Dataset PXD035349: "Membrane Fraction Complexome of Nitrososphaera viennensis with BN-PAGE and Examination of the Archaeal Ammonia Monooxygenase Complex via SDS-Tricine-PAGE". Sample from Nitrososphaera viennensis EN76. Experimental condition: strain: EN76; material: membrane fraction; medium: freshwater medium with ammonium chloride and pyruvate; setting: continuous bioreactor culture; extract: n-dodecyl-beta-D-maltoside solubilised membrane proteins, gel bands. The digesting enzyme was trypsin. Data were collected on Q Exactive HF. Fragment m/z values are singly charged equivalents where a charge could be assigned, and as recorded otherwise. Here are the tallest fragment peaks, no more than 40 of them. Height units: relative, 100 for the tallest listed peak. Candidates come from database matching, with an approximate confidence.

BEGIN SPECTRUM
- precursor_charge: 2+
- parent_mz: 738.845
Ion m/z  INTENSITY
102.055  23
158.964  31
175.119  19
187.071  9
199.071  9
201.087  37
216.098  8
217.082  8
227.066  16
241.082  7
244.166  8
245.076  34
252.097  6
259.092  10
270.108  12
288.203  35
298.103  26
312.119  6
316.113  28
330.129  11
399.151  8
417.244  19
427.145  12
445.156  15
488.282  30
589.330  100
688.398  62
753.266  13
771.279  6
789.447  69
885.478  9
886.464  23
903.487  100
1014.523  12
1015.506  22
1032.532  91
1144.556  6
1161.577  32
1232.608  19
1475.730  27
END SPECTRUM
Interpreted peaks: 102.055 = a1, 175.119 = y1, 187.071 = internal DA, 201.087 = internal AE, 216.098 = internal NT, 217.082 = a2, 227.066 = b2-H2O, 241.082 = internal EE-H2O, 245.076 = b2, 259.092 = internal EE, 288.203 = y2, 298.103 = b3-H2O, 312.119 = internal AEE-H2O, 316.113 = b3, 330.129 = internal AEE, 417.244 = y3, 427.145 = b4-H2O, 445.156 = b4, 488.282 = y4, 589.330 = y5, 688.398 = y6, 771.279 = b7-H2O, 789.447 = y7, 885.478 = y8-H2O, 886.464 = y8-NH3, 903.487 = y8, 1014.523 = y9-H2O, 1015.506 = y9-NH3, 1032.532 = y9, 1144.556 = y10-NH3, 1161.577 = y10, 1232.608 = y11
Best candidate: EDAEENTVTAEIR
Confidence: very high
Next best: none
Elemental formula: C59H97N17O27
Theoretical neutral mass: 1475.6740 Da
Intensity explained: 89%
Backbone bonds with an ion: 11 of 12
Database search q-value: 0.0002
Protein match: Protein GrpE (grpE, A0A060HU74)
Taxon: Nitrososphaera viennensis
Observed mass: 1475.675 Da
Order taken from the database: E1-D2